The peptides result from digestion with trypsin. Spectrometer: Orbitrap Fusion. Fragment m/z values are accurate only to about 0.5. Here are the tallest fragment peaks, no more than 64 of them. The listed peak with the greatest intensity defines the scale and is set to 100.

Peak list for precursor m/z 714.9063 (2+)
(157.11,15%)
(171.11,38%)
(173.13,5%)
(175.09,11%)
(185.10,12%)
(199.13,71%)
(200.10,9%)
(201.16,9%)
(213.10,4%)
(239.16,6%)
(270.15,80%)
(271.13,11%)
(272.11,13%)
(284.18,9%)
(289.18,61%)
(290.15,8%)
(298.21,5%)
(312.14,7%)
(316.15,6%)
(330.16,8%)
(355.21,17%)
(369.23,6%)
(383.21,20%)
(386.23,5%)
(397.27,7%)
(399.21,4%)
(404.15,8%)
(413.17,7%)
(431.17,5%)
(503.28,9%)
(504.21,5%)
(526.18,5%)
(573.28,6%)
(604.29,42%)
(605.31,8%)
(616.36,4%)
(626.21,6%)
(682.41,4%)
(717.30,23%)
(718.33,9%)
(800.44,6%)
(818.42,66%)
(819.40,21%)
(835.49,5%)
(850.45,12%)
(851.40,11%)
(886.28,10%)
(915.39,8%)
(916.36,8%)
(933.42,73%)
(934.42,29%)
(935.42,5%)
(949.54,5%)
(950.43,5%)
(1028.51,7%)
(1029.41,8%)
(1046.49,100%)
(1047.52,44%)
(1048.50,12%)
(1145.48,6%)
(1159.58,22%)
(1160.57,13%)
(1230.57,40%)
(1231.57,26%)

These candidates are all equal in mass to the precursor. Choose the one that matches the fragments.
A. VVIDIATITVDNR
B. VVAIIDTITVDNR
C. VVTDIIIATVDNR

Choose B, VVAIIDTITVDNR.

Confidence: confident
Fragment annotation:
* 157.11 = y1-H2O
* 171.11 = a2
* 175.09 = y1
* 199.13 = b2
* 270.15 = b3
* 272.11 = y2-NH3
* 289.18 = y2
* 355.21 = a4
* 383.21 = b4
* 386.23 = y3-H2O
* 404.15 = y3
* 503.28 = y4
* 604.29 = y5
* 605.31 = y5 isotope
* 717.30 = y6
* 718.33 = y6 isotope
* 800.44 = y7-H2O
* 818.42 = y7
* 819.40 = y7 isotope
* 915.39 = y8-H2O
* 916.36 = y8-NH3
* 933.42 = y8
* 934.42 = y8 isotope
* 1028.51 = y9-H2O
* 1029.41 = y9-NH3
* 1046.49 = y9
* 1047.52 = y9 isotope
* 1159.58 = y10
* 1160.57 = y10 isotope
* 1230.57 = y11
* 1231.57 = y11 isotope